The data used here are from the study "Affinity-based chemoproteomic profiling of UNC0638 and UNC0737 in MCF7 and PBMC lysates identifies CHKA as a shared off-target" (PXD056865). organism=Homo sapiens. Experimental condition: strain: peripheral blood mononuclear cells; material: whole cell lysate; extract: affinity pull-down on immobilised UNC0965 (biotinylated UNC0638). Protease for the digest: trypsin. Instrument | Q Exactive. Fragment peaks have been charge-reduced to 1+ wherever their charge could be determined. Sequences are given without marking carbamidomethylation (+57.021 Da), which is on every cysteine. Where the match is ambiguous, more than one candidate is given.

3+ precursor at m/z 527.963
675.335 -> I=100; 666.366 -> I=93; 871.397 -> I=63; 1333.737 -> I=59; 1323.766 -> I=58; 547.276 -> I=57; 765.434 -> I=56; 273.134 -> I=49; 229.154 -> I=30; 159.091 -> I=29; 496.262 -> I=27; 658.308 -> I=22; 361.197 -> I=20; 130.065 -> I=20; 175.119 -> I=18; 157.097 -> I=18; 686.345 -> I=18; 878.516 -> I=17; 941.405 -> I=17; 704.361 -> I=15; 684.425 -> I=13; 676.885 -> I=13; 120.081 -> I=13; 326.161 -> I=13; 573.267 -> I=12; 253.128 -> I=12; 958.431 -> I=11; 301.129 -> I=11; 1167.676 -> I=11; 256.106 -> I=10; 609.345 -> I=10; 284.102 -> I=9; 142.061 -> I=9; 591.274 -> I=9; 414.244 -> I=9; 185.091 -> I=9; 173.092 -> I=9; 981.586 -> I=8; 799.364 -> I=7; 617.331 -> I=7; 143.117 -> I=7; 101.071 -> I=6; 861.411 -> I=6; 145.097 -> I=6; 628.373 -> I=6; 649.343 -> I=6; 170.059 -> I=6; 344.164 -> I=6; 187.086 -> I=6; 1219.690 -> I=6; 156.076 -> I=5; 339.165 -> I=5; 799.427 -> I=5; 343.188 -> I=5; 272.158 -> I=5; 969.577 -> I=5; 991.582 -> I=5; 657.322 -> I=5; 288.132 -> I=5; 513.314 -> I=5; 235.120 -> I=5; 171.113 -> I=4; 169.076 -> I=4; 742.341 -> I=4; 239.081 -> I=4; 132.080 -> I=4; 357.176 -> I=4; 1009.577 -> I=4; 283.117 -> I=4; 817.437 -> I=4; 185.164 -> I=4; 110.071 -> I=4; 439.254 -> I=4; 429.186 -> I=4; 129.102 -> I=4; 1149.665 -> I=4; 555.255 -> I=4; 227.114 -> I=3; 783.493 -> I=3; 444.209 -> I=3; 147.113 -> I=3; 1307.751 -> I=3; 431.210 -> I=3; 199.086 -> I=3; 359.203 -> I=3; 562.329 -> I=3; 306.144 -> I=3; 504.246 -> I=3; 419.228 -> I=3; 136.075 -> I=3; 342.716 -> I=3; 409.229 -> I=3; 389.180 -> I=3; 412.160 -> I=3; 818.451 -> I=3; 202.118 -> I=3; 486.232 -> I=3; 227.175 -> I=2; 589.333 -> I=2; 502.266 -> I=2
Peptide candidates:
#1 SPTGTFLLVGLSRPH, 99%
PTMs: none | Molecular formula: C72H116N20O20 | Monoisotopic mass: 1580.8675 Da | Explained intensity: 31% | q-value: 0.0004 | Organism: Homo sapiens | Precursor neutral mass: 1580.867 Da | Residues whose order the peaks leave open: S1-P2, T3-T5
Peak assignments: 156.076 (y1); 253.128 (y2); 409.229 (y3); 496.262 (y4); 609.345 (y5); 666.366 (y6); 765.434 (y7); 878.516 (y8); 185.091 (b2); 444.209 (b5); 591.274 (b6); 704.361 (b7); 817.437 (b8); 235.120 (y2-H2O); 649.343 (y6-NH3); 573.267 (b6-H2O); 686.345 (b7-H2O); 799.427 (b8-H2O); 157.097 (a2); 288.132 (internal-GTF-H2O); 306.144 (internal-GTF); 357.176 (internal-PTGT); 414.244 (internal-GLSR); 419.228 (internal-GTFL); 504.246 (internal-PTGTF); 617.331 (internal-PTGTFL); 110.071 (immonium H); 120.081 (immonium F)